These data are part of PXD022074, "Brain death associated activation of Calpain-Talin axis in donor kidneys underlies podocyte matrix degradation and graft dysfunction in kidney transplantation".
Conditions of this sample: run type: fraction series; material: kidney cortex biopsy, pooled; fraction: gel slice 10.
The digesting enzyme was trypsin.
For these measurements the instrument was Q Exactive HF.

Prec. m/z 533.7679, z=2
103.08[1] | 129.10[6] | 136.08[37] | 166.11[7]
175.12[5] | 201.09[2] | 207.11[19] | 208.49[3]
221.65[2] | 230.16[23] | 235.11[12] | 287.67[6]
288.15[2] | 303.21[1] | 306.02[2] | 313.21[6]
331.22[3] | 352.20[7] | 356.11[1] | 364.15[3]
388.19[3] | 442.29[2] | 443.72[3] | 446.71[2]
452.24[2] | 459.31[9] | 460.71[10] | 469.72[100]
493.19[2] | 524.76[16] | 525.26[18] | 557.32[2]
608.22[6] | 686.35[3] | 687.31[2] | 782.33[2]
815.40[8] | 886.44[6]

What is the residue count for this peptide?
It contains 8 residues.

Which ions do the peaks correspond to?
{"303.21": "y2", "459.31": "y3", "287.67": "y4(2+)", "352.20": "y5(2+)", "452.24": "y7(2+)", "235.11": "b2", "364.15": "b3", "493.19": "b4", "608.22": "b5", "460.71": "b7(2+)", "129.10": "y1-H2O", "442.29": "y3-NH3", "557.32": "y4-NH3", "686.35": "y5-NH3", "815.40": "y6-NH3", "886.44": "y7-NH3", "443.72": "y7-NH3(2+)", "207.11": "a2", "524.76": "p-H2O(2+)", "525.26": "p-NH3(2+)", "201.09": "int(AE)", "313.21": "int(RR)", "136.08": "imm(Y)"}

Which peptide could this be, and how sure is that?
YAEEDRRK 0.99